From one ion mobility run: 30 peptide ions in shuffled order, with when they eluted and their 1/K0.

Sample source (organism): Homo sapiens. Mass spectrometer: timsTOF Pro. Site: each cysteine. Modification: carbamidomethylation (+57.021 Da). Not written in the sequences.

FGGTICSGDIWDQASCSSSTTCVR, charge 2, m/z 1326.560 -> 1/K0 1.322, RT 64.2 min
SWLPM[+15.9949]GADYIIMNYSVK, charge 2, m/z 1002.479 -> 1/K0 1.178, RT 90.2 min
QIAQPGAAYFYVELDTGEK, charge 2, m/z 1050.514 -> 1/K0 1.215, RT 76.1 min
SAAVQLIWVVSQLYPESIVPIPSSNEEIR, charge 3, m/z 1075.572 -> 1/K0 1.172, RT 110.3 min
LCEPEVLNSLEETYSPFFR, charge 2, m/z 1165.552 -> 1/K0 1.281, RT 100.6 min
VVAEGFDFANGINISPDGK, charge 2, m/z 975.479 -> 1/K0 1.145, RT 77.4 min
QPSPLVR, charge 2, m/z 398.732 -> 1/K0 0.764, RT 48.4 min
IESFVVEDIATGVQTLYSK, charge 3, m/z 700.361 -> 1/K0 0.957, RT 97.0 min
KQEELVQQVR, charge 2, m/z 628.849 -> 1/K0 0.945, RT 22.9 min
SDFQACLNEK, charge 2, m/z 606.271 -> 1/K0 0.912, RT 35.0 min
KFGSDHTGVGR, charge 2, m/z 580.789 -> 1/K0 0.882, RT 9.1 min
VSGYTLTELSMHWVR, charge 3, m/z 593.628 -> 1/K0 0.877, RT 72.2 min
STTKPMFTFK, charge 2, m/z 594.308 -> 1/K0 0.940, RT 37.5 min
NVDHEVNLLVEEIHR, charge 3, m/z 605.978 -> 1/K0 0.888, RT 60.1 min
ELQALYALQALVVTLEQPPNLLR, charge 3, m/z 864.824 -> 1/K0 1.077, RT 114.5 min
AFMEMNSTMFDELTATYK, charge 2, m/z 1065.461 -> 1/K0 1.220, RT 91.1 min
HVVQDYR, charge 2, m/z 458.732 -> 1/K0 0.822, RT 9.2 min
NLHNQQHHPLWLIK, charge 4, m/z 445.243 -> 1/K0 0.777, RT 33.6 min
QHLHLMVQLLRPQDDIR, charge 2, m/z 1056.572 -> 1/K0 1.296, RT 55.5 min
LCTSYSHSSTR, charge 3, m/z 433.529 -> 1/K0 0.802, RT 14.8 min
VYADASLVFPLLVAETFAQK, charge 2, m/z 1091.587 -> 1/K0 1.266, RT 110.1 min
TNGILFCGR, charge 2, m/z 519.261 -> 1/K0 0.857, RT 42.6 min
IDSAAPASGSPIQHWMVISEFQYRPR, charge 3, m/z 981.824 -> 1/K0 1.181, RT 76.9 min
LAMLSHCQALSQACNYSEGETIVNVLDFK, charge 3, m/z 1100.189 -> 1/K0 1.092, RT 86.8 min
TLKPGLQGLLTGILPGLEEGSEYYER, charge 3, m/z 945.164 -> 1/K0 1.032, RT 99.7 min
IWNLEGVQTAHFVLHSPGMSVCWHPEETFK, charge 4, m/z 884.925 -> 1/K0 1.104, RT 81.2 min
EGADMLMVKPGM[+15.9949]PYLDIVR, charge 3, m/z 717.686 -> 1/K0 0.907, RT 78.1 min
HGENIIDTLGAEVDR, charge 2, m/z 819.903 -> 1/K0 1.075, RT 62.2 min
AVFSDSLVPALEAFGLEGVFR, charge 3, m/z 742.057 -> 1/K0 1.027, RT 110.4 min
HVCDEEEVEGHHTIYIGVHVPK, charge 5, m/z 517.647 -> 1/K0 0.853, RT 41.6 min